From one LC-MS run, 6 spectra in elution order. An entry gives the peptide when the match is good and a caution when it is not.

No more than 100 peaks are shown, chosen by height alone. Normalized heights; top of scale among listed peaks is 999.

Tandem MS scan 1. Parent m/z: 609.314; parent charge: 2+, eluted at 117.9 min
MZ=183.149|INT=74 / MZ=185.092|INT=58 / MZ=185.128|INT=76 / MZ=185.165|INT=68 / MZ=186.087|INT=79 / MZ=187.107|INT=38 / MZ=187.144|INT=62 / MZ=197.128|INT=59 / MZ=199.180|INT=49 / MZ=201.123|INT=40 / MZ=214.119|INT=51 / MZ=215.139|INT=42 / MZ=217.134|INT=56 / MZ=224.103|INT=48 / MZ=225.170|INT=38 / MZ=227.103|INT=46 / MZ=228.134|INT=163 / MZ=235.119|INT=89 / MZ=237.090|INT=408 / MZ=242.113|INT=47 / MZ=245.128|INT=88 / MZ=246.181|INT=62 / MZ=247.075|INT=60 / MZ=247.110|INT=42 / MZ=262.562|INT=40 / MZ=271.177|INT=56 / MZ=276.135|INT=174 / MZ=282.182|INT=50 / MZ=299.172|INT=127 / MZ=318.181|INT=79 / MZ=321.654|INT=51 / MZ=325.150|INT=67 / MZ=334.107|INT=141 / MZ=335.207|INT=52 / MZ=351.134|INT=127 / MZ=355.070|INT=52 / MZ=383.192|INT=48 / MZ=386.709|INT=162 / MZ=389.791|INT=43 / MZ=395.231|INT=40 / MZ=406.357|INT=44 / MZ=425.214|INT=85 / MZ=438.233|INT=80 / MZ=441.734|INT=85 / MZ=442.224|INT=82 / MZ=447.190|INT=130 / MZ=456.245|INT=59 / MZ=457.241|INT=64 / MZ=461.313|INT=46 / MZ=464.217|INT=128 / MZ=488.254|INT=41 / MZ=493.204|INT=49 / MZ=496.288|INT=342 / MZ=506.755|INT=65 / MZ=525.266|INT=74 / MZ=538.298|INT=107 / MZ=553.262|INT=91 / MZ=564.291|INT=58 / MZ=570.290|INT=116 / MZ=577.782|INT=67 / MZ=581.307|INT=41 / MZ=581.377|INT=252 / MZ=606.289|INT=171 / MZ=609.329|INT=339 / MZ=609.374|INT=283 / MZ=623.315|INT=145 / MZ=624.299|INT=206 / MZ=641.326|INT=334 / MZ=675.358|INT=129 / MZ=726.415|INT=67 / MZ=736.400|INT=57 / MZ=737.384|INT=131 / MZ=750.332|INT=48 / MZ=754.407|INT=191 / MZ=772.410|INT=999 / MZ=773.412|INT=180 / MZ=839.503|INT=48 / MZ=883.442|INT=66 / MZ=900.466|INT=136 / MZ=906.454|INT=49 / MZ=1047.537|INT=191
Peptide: PSGTLNAIINAM[+15.9949] (confidence 99%)
Chemical formula: C51H88N14O18S | Monoisotopic mass: 1216.6122 Da | Source protein: Isocitrate dehydrogenase [NADP] (icd, Q8KFH5)
Matched peaks: 185.092 b2, 214.119 a3, 224.103 b3-H2O, 237.090 y2, 242.113 b3, 299.172 int. LNA, 325.150 b4-H2O, 334.107 y3-NH3, 351.134 y3, 438.233 b5-H2O, 447.190 y4-NH3, 456.245 b5, 464.217 y4, 553.262 b6-NH3, 570.290 b6, 623.315 b7-H2O, 624.299 b7-NH3, 641.326 b7, 726.415 a8, 736.400 b8-H2O, 737.384 b8-NH3, 754.407 b8

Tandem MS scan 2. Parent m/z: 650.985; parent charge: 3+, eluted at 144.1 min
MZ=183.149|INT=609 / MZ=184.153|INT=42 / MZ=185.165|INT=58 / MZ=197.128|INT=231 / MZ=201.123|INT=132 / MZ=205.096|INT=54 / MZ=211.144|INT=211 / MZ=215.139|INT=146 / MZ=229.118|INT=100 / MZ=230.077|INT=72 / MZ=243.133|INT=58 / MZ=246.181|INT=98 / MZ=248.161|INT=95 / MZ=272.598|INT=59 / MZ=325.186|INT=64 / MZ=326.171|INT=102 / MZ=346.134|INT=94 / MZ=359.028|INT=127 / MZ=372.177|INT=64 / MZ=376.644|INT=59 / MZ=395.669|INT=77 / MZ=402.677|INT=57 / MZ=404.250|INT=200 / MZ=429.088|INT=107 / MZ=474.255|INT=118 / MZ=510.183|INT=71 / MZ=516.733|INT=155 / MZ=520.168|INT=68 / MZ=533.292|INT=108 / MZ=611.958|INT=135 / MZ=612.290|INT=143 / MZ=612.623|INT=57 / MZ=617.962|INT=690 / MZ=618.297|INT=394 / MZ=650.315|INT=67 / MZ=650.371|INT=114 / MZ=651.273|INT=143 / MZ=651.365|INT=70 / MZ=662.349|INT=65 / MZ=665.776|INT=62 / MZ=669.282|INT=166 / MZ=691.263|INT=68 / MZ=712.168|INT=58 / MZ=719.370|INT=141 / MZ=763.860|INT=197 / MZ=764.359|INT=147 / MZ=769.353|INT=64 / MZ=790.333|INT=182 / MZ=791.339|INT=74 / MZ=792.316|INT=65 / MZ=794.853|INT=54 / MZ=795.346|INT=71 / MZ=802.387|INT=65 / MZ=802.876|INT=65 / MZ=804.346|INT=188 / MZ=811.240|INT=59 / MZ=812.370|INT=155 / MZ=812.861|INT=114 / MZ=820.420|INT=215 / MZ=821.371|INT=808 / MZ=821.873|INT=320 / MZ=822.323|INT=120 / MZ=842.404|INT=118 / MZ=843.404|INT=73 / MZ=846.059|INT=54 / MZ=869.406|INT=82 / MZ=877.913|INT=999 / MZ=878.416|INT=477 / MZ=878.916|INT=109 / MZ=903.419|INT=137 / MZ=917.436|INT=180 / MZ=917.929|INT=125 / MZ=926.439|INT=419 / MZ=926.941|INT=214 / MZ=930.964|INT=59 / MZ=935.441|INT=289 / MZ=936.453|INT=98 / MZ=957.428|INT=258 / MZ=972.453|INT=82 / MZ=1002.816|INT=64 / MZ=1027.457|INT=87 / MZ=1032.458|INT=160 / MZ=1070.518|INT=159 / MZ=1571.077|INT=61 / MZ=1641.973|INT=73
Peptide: VPLDNNDLIDTWEGTVK, carrying a sodium ion in place of a proton (+21.982 Da) at an undetermined site (confidence 90%)
Source protein: Bacteriochlorophyll a protein (fmoA, Q46393)
Matched peaks: 183.149 int. PL-CO, 184.153 int. PL-CO M+1, 197.128 b2, 201.123 int. TV, 211.144 int. PL, 229.118 int. LD, 230.077 int. DN, 246.181 y2, 326.171 int. PLD, 404.250 y4, 533.292 y5, 617.962 y16(3+), 618.297 y16(3+) M+1, 691.263 int. PLDNND[+21.9819], 719.370 y6, 763.860 y13(2+), 764.359 y13(2+) M+1, 790.333 b7, 791.339 b7 M+1, 812.370 y14-H2O(2+), 812.861 y14-NH3(2+), 820.420 y7, 821.371 y14(2+), 821.873 y14(2+) M+1, 869.406 y15-NH3(2+), 877.913 y15(2+), 878.416 y15(2+) M+1, 878.916 y15(2+) M+2, 903.419 b8, 917.436 y8-H2O, 926.439 y16(2+), 926.941 y16(2+) M+1, 935.441 y8, 936.453 y8 M+1

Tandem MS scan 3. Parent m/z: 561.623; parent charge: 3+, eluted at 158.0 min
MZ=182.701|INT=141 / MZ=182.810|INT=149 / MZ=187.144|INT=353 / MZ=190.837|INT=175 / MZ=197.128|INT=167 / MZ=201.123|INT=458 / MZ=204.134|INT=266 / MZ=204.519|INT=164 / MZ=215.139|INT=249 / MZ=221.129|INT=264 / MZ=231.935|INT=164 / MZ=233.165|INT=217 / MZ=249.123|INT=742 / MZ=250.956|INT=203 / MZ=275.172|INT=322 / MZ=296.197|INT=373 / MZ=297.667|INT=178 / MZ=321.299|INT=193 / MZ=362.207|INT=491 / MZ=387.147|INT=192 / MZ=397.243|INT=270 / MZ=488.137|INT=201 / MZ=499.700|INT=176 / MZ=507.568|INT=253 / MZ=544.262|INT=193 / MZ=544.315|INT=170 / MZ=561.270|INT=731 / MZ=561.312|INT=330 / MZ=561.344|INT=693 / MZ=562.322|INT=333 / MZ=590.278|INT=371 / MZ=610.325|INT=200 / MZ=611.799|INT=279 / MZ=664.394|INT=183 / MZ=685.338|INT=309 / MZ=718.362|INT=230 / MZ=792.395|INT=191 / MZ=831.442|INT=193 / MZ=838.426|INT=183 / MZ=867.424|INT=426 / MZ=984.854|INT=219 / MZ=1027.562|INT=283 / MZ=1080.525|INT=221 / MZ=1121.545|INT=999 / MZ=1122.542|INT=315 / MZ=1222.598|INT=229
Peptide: VTIFTPADLIAEDAGK with a sodium ion in place of a proton (+21.982 Da); the site is not settled (confidence 90%)
Source protein: Sulfide-quinone reductase, putative (CT0876, Q8KE17)
Matched peaks: 201.123 b2, 204.134 y2, 275.172 y3, 296.197 b3-H2O, 362.207 int. TIF, 544.315 b5-H2O, 590.278 y6, 611.799 y12(2+), 685.338 y13(2+), 792.395 y15(2+), 867.424 b8, 1121.545 y11, 1122.542 y11 M+1, 1222.598 y12

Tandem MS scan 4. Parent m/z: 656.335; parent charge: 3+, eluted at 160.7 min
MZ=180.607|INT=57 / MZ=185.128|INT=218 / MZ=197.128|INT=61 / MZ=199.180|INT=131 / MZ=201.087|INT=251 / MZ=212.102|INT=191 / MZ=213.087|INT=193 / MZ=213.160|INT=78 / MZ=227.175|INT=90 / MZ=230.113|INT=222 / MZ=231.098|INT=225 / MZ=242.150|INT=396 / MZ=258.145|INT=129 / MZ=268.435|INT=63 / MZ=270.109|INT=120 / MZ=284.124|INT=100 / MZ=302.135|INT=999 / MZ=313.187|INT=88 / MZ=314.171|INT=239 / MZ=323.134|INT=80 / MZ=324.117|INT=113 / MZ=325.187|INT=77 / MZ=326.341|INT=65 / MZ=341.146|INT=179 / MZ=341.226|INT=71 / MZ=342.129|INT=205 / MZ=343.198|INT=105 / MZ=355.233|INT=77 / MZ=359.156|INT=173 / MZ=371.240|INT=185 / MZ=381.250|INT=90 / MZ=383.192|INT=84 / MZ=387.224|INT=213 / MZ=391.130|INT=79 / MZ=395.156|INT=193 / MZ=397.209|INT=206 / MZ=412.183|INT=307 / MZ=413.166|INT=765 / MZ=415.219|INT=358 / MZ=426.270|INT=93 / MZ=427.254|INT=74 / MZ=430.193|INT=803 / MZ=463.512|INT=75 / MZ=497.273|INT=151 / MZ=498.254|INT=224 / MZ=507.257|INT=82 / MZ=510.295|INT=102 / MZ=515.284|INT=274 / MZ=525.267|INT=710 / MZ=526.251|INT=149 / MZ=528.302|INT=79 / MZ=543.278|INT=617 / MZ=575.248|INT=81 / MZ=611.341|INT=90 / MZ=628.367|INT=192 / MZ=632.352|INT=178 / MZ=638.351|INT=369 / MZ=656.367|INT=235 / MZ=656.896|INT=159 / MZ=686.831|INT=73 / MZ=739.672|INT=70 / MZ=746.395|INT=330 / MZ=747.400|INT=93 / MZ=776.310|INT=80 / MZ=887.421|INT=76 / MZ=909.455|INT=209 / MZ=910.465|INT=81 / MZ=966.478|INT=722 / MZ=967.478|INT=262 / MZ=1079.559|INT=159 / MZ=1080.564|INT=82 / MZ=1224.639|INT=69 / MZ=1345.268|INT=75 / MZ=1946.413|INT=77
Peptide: MDSGIALAGALGYNFNPVR picked at isotope +1 (confidence 90%)
Chemical formula: C87H136N24O26S | Monoisotopic mass: 1964.9778 Da | Source protein: Hemagglutinin-related protein (CT0068, Q8KGA0)
Matched peaks: 371.240 y3, 391.130 b4, 575.248 b6, 632.352 y5, 746.395 y6, 747.400 y6 M+1, 887.421 b10, 909.455 y7, 910.465 y7 M+1, 966.478 y8, 967.478 y8 M+1, 1079.559 y9, 1080.564 y9 M+1

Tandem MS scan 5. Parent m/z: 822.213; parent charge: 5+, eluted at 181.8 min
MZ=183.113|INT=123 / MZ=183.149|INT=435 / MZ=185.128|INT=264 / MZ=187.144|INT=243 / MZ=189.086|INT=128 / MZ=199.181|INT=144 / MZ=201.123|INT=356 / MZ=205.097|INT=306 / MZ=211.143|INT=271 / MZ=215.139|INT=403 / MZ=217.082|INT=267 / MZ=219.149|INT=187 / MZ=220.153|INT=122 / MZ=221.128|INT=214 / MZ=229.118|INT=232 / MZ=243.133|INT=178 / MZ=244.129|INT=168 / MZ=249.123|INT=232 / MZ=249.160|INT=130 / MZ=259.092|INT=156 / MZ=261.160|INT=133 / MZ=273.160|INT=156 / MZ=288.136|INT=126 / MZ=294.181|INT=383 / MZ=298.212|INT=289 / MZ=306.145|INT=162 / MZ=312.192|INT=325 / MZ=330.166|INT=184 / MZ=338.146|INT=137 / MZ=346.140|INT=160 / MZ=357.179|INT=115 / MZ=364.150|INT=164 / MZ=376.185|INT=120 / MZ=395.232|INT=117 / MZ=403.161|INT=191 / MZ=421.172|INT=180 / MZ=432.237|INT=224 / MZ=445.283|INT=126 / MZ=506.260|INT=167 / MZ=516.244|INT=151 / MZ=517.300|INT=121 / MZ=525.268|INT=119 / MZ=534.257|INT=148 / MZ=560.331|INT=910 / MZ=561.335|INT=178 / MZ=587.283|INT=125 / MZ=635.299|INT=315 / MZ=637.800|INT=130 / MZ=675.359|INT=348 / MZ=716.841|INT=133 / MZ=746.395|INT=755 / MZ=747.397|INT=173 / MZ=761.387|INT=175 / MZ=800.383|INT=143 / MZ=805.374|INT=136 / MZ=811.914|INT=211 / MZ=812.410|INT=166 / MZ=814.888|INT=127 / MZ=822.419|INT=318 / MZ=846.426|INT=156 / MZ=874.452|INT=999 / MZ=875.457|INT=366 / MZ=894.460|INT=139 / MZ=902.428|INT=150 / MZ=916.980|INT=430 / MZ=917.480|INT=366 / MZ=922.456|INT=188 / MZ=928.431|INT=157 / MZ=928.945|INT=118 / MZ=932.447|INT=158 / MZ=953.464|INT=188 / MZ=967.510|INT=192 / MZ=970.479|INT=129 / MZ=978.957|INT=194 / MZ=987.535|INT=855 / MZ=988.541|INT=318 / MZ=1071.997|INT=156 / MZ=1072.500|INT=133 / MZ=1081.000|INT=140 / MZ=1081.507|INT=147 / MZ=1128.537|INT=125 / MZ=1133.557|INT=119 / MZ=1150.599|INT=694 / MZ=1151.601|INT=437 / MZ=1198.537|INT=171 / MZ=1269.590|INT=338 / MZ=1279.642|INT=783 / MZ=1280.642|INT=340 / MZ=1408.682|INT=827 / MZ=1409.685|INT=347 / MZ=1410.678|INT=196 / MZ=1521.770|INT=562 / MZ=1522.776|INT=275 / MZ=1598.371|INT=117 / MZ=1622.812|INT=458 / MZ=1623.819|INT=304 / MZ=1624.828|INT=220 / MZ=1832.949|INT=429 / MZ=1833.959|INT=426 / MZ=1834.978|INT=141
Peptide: IGFTDIAGTVDKTMQAHEAWTPITLEEYLQADKWAR picked at isotope +1 (confidence 90%)
Chemical formula: C185H281N47O57S | Monoisotopic mass: 4105.0255 Da | Source protein: 1-deoxy-D-xylulose 5-phosphate reductoisomerase (dxr, Q8KG43)
Matched peaks: 183.113 int. TV-H2O, 183.149 int. PI-CO, 185.128 int. IA, 187.144 int. IT-CO, 189.086 int. TD-CO, 201.123 int. TV, 205.097 int. GF, 211.143 int. PI, 215.139 int. IT, 217.082 int. TD, 221.128 int. FT-CO, 229.118 int. DI, 243.133 int. LE, 244.129 int. DK, 249.123 int. FT, 259.092 int. EE, 288.136 int. WT, 294.181 int. TPI-H2O, 306.145 int. GFT, 312.192 int. TPI, 330.166 int. TDI, 338.146 int. AHE, 346.140 int. FTD-H2O, 357.179 int. DIAG, 364.150 int. FTD, 421.172 int. GFTD, 432.237 y3, 506.260 a5, 516.244 b5-H2O, 534.257 b5, 560.331 y4, 561.335 y4 M+1, 675.359 y5, 746.395 y6, 747.397 y6 M+1, 761.387 y12(2+), 811.914 y13(2+), 812.410 y13(2+) M+1, 874.452 y7, 875.457 y7 M+1, 916.980 y15(2+), 917.480 y15(2+) M+1, 967.510 y16(2+), 987.535 y8, 988.541 y8 M+1, 1128.537 b21-H2O(2+), 1150.599 y9, 1151.601 y9 M+1, 1279.642 y10, 1280.642 y10 M+1, 1408.682 y11, 1409.685 y11 M+1, 1410.678 y11 M+2, 1521.770 y12, 1522.776 y12 M+1, 1622.812 y13, 1623.819 y13 M+1, 1624.828 y13 M+2, 1832.949 y15, 1833.959 y15 M+1

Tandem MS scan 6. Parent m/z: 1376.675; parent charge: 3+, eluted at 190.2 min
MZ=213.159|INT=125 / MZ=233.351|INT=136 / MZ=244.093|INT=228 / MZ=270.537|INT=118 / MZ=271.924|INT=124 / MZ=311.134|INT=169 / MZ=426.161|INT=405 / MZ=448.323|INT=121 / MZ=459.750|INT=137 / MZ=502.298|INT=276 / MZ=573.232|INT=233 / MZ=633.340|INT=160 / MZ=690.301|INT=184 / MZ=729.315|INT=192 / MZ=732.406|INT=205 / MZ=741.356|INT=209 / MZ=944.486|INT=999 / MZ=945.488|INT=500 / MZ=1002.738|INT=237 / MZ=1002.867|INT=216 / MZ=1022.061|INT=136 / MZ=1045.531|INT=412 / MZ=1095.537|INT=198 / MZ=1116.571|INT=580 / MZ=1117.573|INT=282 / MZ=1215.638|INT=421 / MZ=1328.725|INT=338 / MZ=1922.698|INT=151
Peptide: EAGADFVGFEDYIEKIQNGWTDVDVIVATPDVMGQLGK picked at isotope +1 (confidence 50%); alternatively EAGADFVGFEDYIEKIQN[+0.9840]GWTDVDVIVATPDVMGQLGK (confidence 5%)
Either deamidation, or the instrument picked a heavier isotope.
Matched peaks, taking the likeliest candidate: 213.159 int. VI, 244.093 int. GAD, 311.134 b4-H2O, 426.161 b5-H2O, 502.298 y5, 573.232 b6-H2O, 633.340 y6, 729.315 b8-H2O, 732.406 y7, 944.486 y9, 945.488 y9 M+1, 1045.531 y10, 1116.571 y11, 1117.573 y11 M+1, 1215.638 y12, 1328.725 y13

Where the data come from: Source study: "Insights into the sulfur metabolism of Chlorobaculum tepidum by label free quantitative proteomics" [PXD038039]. The sample is from Chlorobaculum tepidum TLS. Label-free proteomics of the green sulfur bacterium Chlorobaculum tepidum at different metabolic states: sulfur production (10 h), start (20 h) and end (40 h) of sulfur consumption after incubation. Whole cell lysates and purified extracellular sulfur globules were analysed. The sample: material: whole cell lysate; time: 40 hours post incubation. The proteins had been digested by trypsin. Fragmentation method: HCD.